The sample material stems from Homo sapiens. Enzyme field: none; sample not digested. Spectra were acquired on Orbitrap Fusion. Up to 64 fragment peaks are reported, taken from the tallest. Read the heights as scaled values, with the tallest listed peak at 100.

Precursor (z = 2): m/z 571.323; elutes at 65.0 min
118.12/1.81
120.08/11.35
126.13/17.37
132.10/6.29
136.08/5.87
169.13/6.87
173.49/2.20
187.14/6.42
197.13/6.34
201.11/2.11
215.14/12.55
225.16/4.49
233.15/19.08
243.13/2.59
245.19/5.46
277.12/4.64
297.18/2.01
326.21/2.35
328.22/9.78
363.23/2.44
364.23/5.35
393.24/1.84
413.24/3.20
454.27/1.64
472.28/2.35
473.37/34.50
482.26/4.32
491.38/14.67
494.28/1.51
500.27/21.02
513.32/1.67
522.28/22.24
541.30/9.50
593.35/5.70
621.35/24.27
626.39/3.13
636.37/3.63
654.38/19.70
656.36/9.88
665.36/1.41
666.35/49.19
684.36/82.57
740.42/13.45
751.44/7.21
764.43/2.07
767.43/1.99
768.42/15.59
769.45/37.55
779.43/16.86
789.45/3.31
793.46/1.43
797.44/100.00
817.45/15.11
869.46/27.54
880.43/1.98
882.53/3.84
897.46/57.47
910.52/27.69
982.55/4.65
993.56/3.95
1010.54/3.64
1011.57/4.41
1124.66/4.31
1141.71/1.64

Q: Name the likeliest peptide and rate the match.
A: RHVEVFELL
Assignment confidence: firm
Close rivals: none found

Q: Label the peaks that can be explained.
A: Imm-F (120.08); y1 (132.10); y2 (245.19); b3 (393.24); a4 (494.28); b4 (522.28); a5 (593.35); b5 (621.35); a6 (740.42); b6 (768.42); a7 (869.46); b7-NH3 (880.43); b7 (897.46); a8 (982.55); b8 (1010.54)

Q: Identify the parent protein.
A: Multiple PDZ domain protein (MPDZ, O75970), residues 133 to 141.

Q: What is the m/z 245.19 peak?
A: The ion observed at m/z 245.19 is y2. It represents the last 2 residues (LL), charge 1+.